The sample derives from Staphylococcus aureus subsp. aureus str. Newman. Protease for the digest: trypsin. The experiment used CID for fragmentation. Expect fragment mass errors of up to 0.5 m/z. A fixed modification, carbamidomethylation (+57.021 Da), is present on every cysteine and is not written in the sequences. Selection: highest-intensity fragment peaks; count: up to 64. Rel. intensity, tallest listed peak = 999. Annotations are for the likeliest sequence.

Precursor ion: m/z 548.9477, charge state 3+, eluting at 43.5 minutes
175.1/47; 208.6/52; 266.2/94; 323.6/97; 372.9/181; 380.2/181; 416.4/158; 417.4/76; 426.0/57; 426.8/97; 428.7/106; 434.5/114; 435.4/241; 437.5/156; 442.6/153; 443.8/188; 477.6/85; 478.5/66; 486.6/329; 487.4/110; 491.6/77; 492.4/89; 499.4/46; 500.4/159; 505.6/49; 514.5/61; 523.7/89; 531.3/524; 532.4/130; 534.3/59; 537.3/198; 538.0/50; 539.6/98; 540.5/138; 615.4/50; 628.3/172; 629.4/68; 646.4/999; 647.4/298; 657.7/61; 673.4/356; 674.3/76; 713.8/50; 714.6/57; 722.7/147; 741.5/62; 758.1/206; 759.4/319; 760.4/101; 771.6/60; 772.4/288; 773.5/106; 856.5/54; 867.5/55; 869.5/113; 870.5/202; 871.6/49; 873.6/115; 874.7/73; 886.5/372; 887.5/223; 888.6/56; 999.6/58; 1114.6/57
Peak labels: 175.1 (y(1) +R) | 416.4 (y(3) +LK) | 208.6 (y(3)++) | 531.3 (y(4) +D) | 266.2 (y(4)++) | 646.4 (y(5) +D) | 759.4 (y(6) +I) | 380.2 (y(6)++) | 873.6 (y(7) +N) | 437.5 (y(7)++) | 486.6 (y(8)++ +V) | 722.7 (y(12)++) | 673.4 (b(6)) | 772.4 (b(7) +V) | 886.5 (b(8) +N) | 443.8 (b(8)++) | 999.6 (b(9) +I) | 500.4 (b(9)++) | 1114.6 (b(10) +D) | 615.4 (b(11)++ +D) | 628.3 (y(5)-H2O) | 741.5 (y(6)-H2O) | 856.5 (y(7)-NH3) | 532.4 (y(4) isotope) | 647.4 (y(5) isotope) | 674.3 (b(6) isotope) | 760.4 (y(6) isotope) | 773.5 (b(7) isotope) | 874.7 (y(7) isotope) | 887.5 (b(8) isotope)
Peptide call: SNERGEVNIDDLKR
Probability correct: 99%
Formula: C66H113N23O26
Theoretical neutral mass: 1643.8227 Da
Mass error: -0.9 ppm
From protein: Probable glycine dehydrogenase (decarboxylating) subunit 2 (gcvPB, A6QH79)
Species: Staphylococcus aureus